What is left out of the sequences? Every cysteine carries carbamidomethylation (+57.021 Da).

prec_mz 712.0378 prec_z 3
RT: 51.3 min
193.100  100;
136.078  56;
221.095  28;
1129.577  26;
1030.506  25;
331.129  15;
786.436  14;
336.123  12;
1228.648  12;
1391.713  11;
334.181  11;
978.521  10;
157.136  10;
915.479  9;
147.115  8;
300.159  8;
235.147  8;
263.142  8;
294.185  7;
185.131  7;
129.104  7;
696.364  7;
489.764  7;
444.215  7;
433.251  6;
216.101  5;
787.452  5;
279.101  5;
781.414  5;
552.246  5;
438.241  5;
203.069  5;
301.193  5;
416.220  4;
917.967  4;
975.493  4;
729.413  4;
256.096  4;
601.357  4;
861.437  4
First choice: LADIGSDHAYLPCALVYQK (90%)
Mods: only the fixed ones
Formula: C96H148N24O29S
Calculated monoisotopic mass: 2133.0565 Da
Species: Carnobacterium maltaromaticum
Residues the ladder does not order: L1-A2, G5-L11, P12-V16, Y17-Q18
Identified fragments:
147.115,y(1)+
438.241,y(3)+
978.521,y(8)+
489.764,y(8)++
861.437,y(15)++
917.967,y(16)++
975.493,y(17)++
185.131,b(2)+
300.159,b(3)+
129.104,y(1)-H2O+
157.136,a(2)+
136.078,imm(Y)

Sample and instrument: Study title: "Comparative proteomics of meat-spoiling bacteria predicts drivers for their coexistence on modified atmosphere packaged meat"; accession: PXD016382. Conditions of this sample: material: bacterial cells; medium: meat simulation medium; time: exponential growth phase. Proteolysis was carried out with trypsin. MS instrument: Q Exactive HF-X | fragmentation: HCD.